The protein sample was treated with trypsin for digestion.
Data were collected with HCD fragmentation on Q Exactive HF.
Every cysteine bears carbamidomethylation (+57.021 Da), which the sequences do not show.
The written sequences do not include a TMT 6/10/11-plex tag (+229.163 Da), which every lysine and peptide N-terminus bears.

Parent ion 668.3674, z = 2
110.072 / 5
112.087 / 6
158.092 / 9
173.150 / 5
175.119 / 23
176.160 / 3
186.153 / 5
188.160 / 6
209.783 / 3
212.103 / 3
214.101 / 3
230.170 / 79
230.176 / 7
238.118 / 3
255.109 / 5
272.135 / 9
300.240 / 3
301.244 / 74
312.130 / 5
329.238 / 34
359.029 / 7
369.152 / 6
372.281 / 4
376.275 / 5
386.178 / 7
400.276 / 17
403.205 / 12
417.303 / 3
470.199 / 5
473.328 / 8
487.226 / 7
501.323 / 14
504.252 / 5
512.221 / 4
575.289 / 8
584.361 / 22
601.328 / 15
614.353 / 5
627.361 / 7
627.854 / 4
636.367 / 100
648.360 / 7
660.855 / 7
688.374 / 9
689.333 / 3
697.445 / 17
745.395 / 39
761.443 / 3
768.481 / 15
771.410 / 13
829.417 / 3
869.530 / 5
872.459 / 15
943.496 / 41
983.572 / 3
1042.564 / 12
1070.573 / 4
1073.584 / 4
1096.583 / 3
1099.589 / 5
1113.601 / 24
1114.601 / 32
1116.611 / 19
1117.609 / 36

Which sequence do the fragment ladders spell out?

The precursor, m/z 668.3674 with charge state 2+, has neutral mass 1334.720 Da.

y ladder from the C-terminus, baseline water + proton = 19.018:
y1 175.119: +156.101 = R
y ion 403.205: +228.086 = tentatively M + P, or N + N, order unknown
y ion 504.252: +101.047 = T
y ion 575.289: +71.037 = A
y ion 688.374: +113.085 = L/I
Subtracting the last y ion from MH+: 647.35 = a stretch that the mass alone does not identify

Series: b; read from: N-terminus; start: a proton (1.007):
b1 329.238: +328.231 = V with the terminal +229.16
b2 400.276: +71.038 = A
b3 501.323: +101.047 = T
b4 648.360: +147.037 = M(+15.99)
b5 761.443: +113.083 = L/I

What the steps support is VATM[Oxidation]LAT{228.086}R; they leave the rest open. L stands for leucine or isoleucine, which have the same mass.

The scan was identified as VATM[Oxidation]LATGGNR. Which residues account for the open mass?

GGN weighs 228.086, for the gap of 228.086.
Whole peptide: calculated 1334.718 Da, measured 1334.720.

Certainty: 0.99
Ions assigned:
175.119: y1+
403.205: y4+
504.252: y5+
575.289: y6+
688.374: y7+
329.238: b1+
400.276: b2+
501.323: b3+
648.360: b4+
761.443: b5+
158.092: y1-NH3+
272.135: y2-NH3+
386.178: y4-NH3+
487.226: y5-NH3+
771.410: y8-CH4SO+
872.459: y9-CH4SO+
943.496: y10-CH4SO+
584.361: b4-CH4SO+
697.445: b5-CH4SO+
768.481: b6-CH4SO+
869.530: b7-CH4SO+
983.572: b9-CH4SO+
301.244: a1+
372.281: a2+
473.328: a3+
636.367: p-CH4SO++
112.087: imm. R-NH3
230.170: tag ion